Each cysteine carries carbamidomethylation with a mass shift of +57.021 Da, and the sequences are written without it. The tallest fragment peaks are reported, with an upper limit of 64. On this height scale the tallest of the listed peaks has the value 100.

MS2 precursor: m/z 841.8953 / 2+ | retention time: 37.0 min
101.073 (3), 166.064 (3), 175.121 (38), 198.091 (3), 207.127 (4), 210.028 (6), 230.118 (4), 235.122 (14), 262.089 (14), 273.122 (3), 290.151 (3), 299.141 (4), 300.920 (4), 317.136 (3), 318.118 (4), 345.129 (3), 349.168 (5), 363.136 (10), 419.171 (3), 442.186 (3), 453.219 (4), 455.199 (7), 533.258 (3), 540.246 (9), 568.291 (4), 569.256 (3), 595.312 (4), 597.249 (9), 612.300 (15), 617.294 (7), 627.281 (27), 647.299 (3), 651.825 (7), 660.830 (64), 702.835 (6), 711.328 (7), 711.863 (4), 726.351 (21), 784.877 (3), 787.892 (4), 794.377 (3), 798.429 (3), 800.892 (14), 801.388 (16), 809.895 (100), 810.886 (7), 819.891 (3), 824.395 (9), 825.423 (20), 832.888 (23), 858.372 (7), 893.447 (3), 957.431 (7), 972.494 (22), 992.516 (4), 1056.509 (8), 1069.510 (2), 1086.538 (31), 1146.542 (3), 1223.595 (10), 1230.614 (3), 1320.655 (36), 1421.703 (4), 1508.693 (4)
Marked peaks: 175.121 (y1); 198.091 (b3-CH4SO); 207.127 (internal PH-CO); 235.122 (internal PH); 262.089 (b3); 273.122 (y2-NH3); 290.151 (y2); 299.141 (b4-CH4SO); 345.129 (b4-H2O); 349.168 (internal PHN); 363.136 (b4); 442.186 (b5-H2O); 453.219 (y3); 533.258 (b6-CH4SO); 540.246 (y4); 569.256 (a6); 597.249 (b6); 612.300 (y10^2); 627.281 (y5); 647.299 (b7-CH4SO); 651.825 (y11-H2O^2); 660.830 (y11^2); 702.835 (y12-NH3^2); 726.351 (y6); 784.877 (y13^2); 809.895 (prec-CH4SO^2); 825.423 (y7); 832.888 (prec-H2O^2); 858.372 (b8); 957.431 (b9); 972.494 (y8); 1056.509 (b10); 1069.510 (y9-NH3); 1086.538 (y9); 1223.595 (y10); 1320.655 (y11); 1421.703 (y12)
First choice: GGM[Oxidation]TPHNFVVSSYDR
How sure: firm
Next best: -
Formula: C72H107N21O24S | Protein match: Branched-chain-amino-acid aminotransferase (ilvE, A0A1D2K8Z0) | Residues: 160-174 | Measured neutral mass: 1681.776 Da

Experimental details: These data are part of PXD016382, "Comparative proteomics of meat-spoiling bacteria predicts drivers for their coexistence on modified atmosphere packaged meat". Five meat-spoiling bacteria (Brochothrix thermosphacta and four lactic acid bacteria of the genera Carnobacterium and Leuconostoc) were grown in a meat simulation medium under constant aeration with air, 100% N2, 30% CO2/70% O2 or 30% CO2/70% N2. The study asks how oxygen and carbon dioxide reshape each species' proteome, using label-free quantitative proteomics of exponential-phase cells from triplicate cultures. Experimental condition: material: bacterial cells; medium: meat simulation medium; time: exponential growth phase. The digest was prepared with trypsin. Spectra were recorded on Q Exactive HF-X using HCD fragmentation.